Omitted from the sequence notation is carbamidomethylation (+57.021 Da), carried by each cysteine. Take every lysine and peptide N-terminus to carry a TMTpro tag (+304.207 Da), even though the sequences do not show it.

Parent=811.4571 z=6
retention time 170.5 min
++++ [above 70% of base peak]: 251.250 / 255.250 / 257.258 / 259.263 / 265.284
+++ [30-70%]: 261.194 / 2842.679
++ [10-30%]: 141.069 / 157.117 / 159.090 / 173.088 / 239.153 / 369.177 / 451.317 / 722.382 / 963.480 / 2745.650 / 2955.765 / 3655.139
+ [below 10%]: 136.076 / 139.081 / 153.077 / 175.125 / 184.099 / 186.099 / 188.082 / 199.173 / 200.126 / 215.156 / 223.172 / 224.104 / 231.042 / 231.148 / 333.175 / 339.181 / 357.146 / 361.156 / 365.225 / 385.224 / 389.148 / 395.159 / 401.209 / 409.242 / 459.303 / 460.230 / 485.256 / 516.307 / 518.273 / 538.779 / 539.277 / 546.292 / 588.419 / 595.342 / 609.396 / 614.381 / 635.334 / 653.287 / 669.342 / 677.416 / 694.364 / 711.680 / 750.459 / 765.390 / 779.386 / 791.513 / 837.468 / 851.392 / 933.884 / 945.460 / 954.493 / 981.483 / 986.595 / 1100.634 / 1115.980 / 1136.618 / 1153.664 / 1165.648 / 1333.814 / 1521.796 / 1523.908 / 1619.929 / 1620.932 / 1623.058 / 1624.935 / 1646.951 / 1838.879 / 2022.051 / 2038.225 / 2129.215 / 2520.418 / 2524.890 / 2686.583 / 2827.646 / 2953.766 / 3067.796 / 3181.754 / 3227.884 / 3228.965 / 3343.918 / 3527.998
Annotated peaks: 136.076 = immonium Y, 451.317 = y1, 546.292 = b3-18, 614.381 = y2, 635.334 = b4, 779.386 = b6, 963.480 = b8-18, 981.483 = b8, 2022.051 = b17, 2745.650 = y18, 2842.679 = y19, 2955.765 = y20, 3343.918 = y23, 3527.998 = y25
Assignment: DGSASGTTLLEALDCILPPTRPTDKPLRLPLQDVYK 0.90
Modifications: only the fixed ones | Monoisotopic mass: 4862.7037 Da | Intensity explained: 15% | Bond coverage: 10 of 35 | Measured neutral mass: 4862.699 Da

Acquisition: Species sampled: Cricetulus griseus. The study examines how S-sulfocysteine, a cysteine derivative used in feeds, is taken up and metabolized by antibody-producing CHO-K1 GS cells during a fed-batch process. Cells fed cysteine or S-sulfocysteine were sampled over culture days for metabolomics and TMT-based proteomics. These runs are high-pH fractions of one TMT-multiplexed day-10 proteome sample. Recorded for this sample: run type: fraction series; strain: CHO-K1 GS; material: cells; extract: tryptic peptides, high pH reversed-phase fraction; fraction: fraction 4. Digestion: trypsin. Mass spectrometer: timsTOF Pro.